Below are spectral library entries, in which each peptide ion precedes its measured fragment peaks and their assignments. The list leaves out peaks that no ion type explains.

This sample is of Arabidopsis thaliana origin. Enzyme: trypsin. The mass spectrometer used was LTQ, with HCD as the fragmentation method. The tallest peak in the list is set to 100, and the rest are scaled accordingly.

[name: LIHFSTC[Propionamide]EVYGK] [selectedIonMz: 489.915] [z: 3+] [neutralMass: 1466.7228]
120.081: 100.0% imm(F)
129.102: 53.9% y1-H2O
130.086: 19.3% y1-NH3
136.075: 39.3% imm(Y)
147.112: 35.7% y1
186.123: 14.0% y2-H2O
199.180: 16.3% a2
201.122: 18.4% internal EV-CO
204.133: 62.1% y2
229.118: 8.9% internal EV
251.149: 10.7% internal IH
285.132: 15.6% internal HF
364.233: 34.7% b3
367.196: 57.4% y3
466.264: 30.2% y4
511.301: 13.7% b4
577.294: 11.4% y5-H2O
595.307: 22.4% y5
681.370: 14.0% b6-H2O
769.352: 8.6% y6
Certainty: 90%

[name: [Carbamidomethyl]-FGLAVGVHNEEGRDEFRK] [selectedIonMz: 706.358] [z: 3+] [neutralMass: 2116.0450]
129.101: 17.1% y1-H2O
177.101: 100.0% a1
234.122: 13.9% a2
249.122: 15.1% internal EF-CO
262.117: 96.3% b2
277.115: 12.2% internal EF
375.201: 41.1% b3
446.239: 29.8% b4
450.283: 11.9% y3
579.326: 11.4% y4
640.298: 9.7% y10++
708.832: 13.2% y11++
709.333: 15.0% y11++ M+1
758.364: 11.8% y12++
778.366: 11.4% y13-NH3++
786.876: 86.3% y13++
836.409: 49.7% y14++
863.411: 9.9% y15-NH3++
871.927: 74.1% y15++
928.469: 41.1% y16++
956.981: 52.3% y17++
Certainty: 90%